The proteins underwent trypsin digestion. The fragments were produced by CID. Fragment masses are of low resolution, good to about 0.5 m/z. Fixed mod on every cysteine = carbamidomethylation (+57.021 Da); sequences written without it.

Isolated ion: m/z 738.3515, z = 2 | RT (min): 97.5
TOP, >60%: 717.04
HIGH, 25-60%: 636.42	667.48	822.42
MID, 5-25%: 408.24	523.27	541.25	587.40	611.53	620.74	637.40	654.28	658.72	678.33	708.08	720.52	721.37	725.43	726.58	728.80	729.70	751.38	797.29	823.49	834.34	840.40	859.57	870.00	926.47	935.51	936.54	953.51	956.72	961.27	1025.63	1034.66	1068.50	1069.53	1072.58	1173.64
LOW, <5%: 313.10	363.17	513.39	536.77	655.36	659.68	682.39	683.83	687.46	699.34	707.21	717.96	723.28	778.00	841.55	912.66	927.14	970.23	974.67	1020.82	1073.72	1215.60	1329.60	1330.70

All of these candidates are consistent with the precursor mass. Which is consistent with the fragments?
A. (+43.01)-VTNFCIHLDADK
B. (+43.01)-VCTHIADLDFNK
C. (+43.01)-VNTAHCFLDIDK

The answer is (+43.01)-VCTHIADLDFNK, option B. Matched b and y ions by option: 3 for A, 20 for B and 4 for C.

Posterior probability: 0.85
Peak labels:
408.24,y3
513.39,a4
523.27,y4 or b4-H2O
536.77,y9^2
541.25,b4
587.40,y10^2
636.42,y5 or b5-H2O
654.28,b5
655.36,b5 isotope
667.48,y11^2
725.43,b6
729.70,precursor-H2O^2
751.38,y6
822.42,y7
823.49,y7 isotope
840.40,b7
841.55,b7 isotope
935.51,y8
936.54,y8 isotope
953.51,b8
1068.50,b9
1069.53,b9 isotope
1072.58,y9
1073.72,y9 isotope
1173.64,y10
1215.60,b10
1329.60,b11
1330.70,b11 isotope